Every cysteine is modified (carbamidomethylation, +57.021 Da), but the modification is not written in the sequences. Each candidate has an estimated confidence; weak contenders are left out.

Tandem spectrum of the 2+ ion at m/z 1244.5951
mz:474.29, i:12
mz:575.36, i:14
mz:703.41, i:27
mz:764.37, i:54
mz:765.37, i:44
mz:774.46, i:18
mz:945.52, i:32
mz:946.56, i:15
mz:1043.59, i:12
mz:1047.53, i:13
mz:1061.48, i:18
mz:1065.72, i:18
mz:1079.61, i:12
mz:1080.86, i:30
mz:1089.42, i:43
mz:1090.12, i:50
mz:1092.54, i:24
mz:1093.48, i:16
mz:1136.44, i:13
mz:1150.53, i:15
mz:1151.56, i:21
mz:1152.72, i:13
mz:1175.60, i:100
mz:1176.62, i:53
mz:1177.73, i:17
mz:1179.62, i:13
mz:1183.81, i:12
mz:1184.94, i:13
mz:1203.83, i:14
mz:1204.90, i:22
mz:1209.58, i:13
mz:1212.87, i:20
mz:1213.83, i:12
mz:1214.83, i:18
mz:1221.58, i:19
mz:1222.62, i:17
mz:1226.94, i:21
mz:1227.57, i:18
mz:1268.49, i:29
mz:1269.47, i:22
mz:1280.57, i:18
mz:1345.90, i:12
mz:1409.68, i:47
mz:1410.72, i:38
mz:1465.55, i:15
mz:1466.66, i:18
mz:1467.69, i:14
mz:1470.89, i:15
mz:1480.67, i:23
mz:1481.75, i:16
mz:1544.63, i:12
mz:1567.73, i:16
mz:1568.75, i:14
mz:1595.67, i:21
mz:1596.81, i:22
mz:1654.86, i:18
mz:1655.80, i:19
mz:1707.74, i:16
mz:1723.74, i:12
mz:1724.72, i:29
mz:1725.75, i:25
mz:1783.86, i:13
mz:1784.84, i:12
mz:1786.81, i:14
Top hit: SSQALAFESSAGIFM(ox)GNAGATGLER
Confidence: 0.99
Modified residues: oxidation on M15 | Mass error: +2.3 ppm | Intensity explained: 31% | Bond coverage: 12 of 24 | Organism: Homo sapiens | Observed mass: 2487.176 Da | Residues the ladder does not order: S1-F7, I13-F14, G16-N17, G19-A20, G22-R25
Peak labels:
474.29: y4
575.36: y5
703.41: y7
774.46: y8
945.52: y10
1092.54: y11
1409.68: y14
1480.67: y15
1567.73: y16
1654.86: y17
1783.86: y18
1079.61: b11
1136.44: b12
1221.58: y12-H2O
1061.48: b11-H2O
946.56: y10 M+1
1093.48: y11 M+1
1410.72: y14 M+1
1481.75: y15 M+1
1568.75: y16 M+1
1655.80: y17 M+1
1784.84: y18 M+1

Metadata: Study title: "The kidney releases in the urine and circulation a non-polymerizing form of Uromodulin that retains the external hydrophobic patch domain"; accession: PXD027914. Taxon: Homo sapiens. Protein cleavage by trypsin. How were the ions fragmented? By CID. MS2 resolution: low (0.5 m/z tolerance).